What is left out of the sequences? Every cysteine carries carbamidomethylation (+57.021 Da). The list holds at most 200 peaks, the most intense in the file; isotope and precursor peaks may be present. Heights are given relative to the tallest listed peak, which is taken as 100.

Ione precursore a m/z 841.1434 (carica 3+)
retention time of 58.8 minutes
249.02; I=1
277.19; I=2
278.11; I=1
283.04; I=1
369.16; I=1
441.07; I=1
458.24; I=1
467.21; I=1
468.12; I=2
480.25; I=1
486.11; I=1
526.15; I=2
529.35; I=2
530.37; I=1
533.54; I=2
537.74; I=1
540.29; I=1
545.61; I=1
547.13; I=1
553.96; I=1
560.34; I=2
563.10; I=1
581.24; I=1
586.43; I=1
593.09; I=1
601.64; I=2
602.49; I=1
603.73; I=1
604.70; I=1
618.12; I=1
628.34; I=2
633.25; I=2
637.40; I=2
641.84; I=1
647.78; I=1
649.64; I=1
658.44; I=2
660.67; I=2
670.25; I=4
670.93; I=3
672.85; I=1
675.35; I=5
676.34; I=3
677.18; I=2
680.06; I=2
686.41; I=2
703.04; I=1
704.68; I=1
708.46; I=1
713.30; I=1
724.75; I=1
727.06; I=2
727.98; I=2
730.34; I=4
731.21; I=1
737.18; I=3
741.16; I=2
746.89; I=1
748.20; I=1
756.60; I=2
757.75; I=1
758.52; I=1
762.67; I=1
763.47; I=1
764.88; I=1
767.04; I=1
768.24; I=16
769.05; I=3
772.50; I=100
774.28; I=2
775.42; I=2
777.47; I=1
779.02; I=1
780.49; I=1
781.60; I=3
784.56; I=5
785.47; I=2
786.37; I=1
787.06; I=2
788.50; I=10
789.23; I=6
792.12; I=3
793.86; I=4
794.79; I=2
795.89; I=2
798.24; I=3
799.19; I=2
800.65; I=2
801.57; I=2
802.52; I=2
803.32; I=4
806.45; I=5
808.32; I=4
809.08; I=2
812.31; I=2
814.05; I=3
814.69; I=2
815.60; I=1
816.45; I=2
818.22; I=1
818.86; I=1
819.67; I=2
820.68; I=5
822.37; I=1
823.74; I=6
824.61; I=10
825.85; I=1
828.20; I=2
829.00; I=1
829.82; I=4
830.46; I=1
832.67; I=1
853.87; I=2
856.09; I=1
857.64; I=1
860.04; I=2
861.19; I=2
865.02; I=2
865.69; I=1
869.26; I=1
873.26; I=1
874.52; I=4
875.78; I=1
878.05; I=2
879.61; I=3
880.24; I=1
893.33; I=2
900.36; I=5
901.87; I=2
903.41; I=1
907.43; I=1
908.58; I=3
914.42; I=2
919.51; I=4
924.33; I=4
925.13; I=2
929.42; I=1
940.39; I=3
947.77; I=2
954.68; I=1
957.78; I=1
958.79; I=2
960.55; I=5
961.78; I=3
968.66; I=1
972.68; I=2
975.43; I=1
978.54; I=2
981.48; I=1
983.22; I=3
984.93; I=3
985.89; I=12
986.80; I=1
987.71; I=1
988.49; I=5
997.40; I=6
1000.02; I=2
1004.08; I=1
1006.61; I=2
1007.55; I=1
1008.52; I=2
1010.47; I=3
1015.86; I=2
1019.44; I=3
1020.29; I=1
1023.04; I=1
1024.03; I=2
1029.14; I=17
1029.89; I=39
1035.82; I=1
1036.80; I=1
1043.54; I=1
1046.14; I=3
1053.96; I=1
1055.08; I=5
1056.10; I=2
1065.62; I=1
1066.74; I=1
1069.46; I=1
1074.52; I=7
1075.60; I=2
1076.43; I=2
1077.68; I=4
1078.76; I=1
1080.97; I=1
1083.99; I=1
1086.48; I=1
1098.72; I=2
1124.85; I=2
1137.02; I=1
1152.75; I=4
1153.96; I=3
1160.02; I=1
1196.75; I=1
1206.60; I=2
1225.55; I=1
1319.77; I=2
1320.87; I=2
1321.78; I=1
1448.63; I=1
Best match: not identified
Neutral mass: 2520.408 Da

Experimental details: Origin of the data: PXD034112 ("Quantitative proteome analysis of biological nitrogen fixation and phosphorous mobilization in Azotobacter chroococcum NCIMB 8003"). Sample conditions: organism: Azotobacter chroococcum; strain: NCIMB 8003; material: cells. Proteins were digested with trypsin. Run on Orbitrap Fusion, fragmented with CID. Expect fragment mass errors of up to 0.5 m/z.